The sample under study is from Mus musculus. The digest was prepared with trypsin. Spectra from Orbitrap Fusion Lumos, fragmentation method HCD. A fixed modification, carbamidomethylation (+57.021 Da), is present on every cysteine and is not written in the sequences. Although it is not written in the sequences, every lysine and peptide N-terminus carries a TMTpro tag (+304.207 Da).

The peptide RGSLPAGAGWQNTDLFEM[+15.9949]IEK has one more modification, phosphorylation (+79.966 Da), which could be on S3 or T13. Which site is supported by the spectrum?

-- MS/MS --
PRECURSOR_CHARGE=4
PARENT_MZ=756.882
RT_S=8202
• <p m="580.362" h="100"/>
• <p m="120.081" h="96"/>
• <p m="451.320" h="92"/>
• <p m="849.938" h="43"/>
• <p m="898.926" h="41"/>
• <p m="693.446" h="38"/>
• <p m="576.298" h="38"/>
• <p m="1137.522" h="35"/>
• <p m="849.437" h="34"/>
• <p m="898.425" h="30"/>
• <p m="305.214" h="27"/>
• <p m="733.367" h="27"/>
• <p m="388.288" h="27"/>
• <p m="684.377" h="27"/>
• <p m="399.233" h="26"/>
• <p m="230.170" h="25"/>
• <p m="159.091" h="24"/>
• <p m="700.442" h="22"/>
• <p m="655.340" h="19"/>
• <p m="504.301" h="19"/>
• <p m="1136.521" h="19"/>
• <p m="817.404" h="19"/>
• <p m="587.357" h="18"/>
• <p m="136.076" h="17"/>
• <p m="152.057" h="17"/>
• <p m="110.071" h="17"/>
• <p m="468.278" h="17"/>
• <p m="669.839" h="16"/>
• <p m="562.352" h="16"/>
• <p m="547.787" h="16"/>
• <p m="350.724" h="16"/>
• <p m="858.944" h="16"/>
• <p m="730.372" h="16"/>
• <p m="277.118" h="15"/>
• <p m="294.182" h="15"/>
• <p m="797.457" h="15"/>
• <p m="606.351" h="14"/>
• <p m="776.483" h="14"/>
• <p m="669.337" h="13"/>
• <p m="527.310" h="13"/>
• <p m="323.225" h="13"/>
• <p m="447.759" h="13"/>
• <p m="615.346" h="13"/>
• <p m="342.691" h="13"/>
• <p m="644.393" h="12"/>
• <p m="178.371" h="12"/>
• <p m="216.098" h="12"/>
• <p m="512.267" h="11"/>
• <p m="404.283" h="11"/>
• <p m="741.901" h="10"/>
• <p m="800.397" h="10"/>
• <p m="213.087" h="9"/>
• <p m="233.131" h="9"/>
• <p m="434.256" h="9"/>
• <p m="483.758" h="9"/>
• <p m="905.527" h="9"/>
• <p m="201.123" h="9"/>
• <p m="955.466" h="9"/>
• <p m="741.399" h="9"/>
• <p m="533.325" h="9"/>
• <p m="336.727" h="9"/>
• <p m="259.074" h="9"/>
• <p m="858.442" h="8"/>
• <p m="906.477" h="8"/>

Checked against b8^2 at 547.787, b9^2 at 576.298 and b11^2 at 733.367: S3 fits, no fit for T13. RGS[+79.9663]LPAGAGWQNTDLFEM[+15.9949]IEK, modified at S3.

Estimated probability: 0.99
Matched peaks:
y1: 451.320
y2: 580.362
y3: 693.446
y7^2: 615.346
b6^2: 483.758
b7^2: 512.267
b8^2: 547.787
b9^2: 576.298
b10^2: 669.337
b11^2: 733.367
b14^2: 898.425
y2-H2O: 562.352
y4-CH4SO: 776.483
y5-CH4SO: 905.527
b3-H3PO4: 587.357
b3-H3PO4^2: 294.182
b4-H3PO4: 700.442
b4-H3PO4^2: 350.724
b9-H3PO4^2: 527.310
b11-H3PO4^2: 684.377
b12-H3PO4^2: 741.399
b14-H3PO4^2: 849.437
int NT: 216.098
int FE: 277.118
imm(F): 120.081
imm(W): 159.091
cleaved tag: 305.214
b10^2 iso1: 669.839
b12-H3PO4^2 iso1: 741.901
b14-H3PO4^2 iso1: 849.938
b14^2 iso1: 898.926